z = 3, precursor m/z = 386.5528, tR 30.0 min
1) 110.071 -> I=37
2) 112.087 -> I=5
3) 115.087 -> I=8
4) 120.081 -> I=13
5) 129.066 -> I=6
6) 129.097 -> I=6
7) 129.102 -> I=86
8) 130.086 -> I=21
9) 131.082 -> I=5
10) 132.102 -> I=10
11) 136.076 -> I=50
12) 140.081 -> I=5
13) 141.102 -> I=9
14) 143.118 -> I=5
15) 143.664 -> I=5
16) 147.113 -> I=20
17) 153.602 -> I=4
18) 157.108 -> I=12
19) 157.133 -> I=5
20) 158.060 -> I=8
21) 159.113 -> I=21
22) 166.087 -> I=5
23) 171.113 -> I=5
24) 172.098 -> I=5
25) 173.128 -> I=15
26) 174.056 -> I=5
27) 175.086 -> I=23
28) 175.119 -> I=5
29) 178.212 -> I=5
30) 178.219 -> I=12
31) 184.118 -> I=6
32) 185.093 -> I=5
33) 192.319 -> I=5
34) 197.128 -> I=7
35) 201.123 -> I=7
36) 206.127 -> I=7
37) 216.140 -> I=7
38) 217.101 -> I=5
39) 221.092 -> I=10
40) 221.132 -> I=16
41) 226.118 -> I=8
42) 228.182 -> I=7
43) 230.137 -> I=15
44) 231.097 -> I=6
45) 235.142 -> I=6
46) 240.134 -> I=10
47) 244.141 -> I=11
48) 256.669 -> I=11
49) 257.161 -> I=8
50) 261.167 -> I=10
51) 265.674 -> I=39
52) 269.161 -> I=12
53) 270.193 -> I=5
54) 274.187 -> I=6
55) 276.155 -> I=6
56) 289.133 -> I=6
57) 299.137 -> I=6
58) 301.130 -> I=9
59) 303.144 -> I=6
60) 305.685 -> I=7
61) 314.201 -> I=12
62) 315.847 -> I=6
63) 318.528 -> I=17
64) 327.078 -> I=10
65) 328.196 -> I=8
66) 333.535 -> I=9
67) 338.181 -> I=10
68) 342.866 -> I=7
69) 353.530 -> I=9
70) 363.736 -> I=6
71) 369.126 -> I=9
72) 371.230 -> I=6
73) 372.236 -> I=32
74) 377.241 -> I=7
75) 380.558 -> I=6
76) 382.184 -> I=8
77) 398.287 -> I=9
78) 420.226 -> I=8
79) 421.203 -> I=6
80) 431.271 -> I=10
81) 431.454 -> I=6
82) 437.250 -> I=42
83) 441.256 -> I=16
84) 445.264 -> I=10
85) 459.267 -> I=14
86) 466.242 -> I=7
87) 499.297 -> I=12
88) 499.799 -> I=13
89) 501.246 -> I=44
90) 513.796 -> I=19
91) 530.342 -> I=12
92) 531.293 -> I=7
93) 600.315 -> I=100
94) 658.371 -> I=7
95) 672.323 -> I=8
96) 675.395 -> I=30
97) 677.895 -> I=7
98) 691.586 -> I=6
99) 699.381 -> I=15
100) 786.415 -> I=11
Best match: RSKSVYYRV
ID confidence: high
Molecular formula: C52H84N16O14; Theoretical neutral mass: 1156.6353 Da; Backbone bonds with an ion: 6 of 8; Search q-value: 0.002; Protein: Golgi resident protein GCP60 (ACBD3, Q9H3P7); Residues: 516-524; Measured neutral mass: 1156.637 Da; Stretches of unproven order: R1-S2, R8-V9
Peak identities: 274.187 = y2, 437.250 = y3, 600.315 = y4, 699.381 = y5, 786.415 = y6, 244.141 = b2, 372.236 = b3, 459.267 = b4, 230.137 = b4++, 257.161 = y2-NH3, 420.226 = y3-NH3, 441.256 = b4-H2O, 221.132 = b4-H2O++, 431.271 = a4, 112.087 = imm R-NH3, 136.076 = imm Y

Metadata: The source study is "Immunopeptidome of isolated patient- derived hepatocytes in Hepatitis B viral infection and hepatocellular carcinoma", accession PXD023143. Taxonomy: Homo sapiens. Recorded for this sample: extract: HLA-I bound peptides (immunoprecipitation). The spectra come from peptides that were not subjected to protease digestion. Instrument: Orbitrap Fusion Lumos (fragmentation by HCD).